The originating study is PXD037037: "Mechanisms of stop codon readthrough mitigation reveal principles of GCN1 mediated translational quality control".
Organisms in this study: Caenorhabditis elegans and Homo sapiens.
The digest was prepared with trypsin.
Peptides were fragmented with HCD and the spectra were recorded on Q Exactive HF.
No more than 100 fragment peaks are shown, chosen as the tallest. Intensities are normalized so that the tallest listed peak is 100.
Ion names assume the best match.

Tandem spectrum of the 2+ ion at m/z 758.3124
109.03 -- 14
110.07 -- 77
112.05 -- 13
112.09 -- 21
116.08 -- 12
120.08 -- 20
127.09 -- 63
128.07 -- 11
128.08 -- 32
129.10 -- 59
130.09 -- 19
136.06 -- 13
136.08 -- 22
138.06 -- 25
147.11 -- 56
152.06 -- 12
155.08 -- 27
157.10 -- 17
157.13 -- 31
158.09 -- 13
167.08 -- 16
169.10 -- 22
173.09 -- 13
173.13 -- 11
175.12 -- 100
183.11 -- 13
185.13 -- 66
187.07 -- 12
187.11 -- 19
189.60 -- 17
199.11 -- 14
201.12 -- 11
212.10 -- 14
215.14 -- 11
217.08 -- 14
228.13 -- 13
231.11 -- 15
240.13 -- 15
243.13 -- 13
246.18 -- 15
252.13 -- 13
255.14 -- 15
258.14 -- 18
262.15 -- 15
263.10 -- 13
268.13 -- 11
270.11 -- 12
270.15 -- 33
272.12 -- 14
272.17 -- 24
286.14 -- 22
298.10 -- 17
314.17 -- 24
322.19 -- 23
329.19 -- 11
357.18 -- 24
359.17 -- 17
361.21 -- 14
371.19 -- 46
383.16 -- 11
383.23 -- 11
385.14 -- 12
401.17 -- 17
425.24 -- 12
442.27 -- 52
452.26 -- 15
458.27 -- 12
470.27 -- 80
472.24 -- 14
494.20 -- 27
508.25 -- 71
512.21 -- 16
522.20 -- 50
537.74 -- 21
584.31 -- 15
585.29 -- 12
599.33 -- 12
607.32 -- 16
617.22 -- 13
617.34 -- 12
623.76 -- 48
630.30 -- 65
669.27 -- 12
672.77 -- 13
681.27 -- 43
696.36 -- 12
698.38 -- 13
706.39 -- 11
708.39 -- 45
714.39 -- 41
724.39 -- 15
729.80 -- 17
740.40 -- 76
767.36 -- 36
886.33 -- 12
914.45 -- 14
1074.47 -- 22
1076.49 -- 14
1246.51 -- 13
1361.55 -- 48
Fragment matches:
y1 +R: 175.12
y2 +P: 272.17
y4 +PT: 470.27
y5 +C[+57.0215]: 630.30
y6 +H: 767.36
y7 +F: 914.45
y8 +C[+57.0215]: 1074.47
y8(2+): 537.74
y10 +GD: 1246.51
y10(2+): 623.76
y11 +N[+0.9840]: 1361.55
y11(2+): 681.27
y12(2+) +P: 729.80
b2 +GP: 155.08
b3 +N[+0.9840]: 270.11
b8: 886.33
y1-NH3: 158.09
y2-NH3: 255.14
y4-H2O: 452.26
a2: 127.09
imm H: 110.07
imm R-NH3: 112.09
imm F: 120.08
Plausible peptides:
  GPN[+0.9840]GDC[+57.0215]FHC[+57.0215]PTPR: confident, 99%
Formula: C62H90N20O21S2
Mass error: +4.7 ppm
Explained intensity: 33%
Bonds covered: 10 of 12